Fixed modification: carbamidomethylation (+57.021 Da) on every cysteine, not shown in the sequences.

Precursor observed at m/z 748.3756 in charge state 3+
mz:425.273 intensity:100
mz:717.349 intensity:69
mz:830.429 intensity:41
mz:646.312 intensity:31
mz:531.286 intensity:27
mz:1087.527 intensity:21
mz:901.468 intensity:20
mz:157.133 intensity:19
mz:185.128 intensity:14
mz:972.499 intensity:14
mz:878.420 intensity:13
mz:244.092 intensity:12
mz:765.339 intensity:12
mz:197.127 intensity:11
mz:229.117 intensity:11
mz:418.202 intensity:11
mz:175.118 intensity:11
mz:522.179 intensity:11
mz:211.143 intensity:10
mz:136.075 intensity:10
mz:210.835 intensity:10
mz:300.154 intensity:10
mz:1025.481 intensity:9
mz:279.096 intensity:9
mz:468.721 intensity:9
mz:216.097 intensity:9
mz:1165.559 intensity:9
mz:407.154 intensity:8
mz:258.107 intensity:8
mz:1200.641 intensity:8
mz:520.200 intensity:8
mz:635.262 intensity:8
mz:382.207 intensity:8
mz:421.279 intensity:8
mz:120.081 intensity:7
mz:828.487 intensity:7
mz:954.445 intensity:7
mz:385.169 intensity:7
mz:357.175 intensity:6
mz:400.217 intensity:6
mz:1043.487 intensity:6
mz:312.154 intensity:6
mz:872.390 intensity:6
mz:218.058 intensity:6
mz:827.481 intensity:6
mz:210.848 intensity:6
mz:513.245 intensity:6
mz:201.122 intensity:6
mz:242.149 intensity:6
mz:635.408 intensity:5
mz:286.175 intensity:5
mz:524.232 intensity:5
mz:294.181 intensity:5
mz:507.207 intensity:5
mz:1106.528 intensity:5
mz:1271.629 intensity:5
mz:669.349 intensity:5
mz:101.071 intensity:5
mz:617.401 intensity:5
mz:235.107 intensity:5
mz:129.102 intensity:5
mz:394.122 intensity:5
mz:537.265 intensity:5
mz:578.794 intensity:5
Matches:
- AITNPTADTSAIDAAIADLNER (very strong)
Modifications: none | Chemical formula: C93H155N27O37 | Calculated monoisotopic mass: 2242.1077 Da | Matched intensity: 52% | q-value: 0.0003 | Source protein: Nesprin-1-like (LOC116308019, A0A6P8J3K3) | Location: 10932-10953 | Neutral mass: 2242.105 Da | Cleavage: one end was not made by the enzyme
Assignments:
- 175.12: y1+
- 418.20: y3+
- 531.29: y4+
- 646.31: y5+
- 717.35: y6+
- 830.43: y7+
- 901.47: y8+
- 972.50: y9+
- 1087.53: y10+
- 185.13: b2+
- 286.18: b3+
- 400.22: b4+
- 669.35: b7+
- 1043.49: b11+
- 382.21: b4-H2O+
- 954.45: b10-H2O+
- 1025.48: b11-H2O+
- 157.13: a2+
- 201.12: int(ID-CO)
- 216.10: int(TN)
- 229.12: int(ID)
- 244.09: int(NE)
- 258.11: int(DAA)
- 300.15: int(AID)
- 357.18: int(LNE)
- 385.17: int(PTAD)

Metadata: The sample was sourced from Actinia fragacea. The digesting enzyme was trypsin. Instrument: Q Exactive HF; fragmentation: HCD.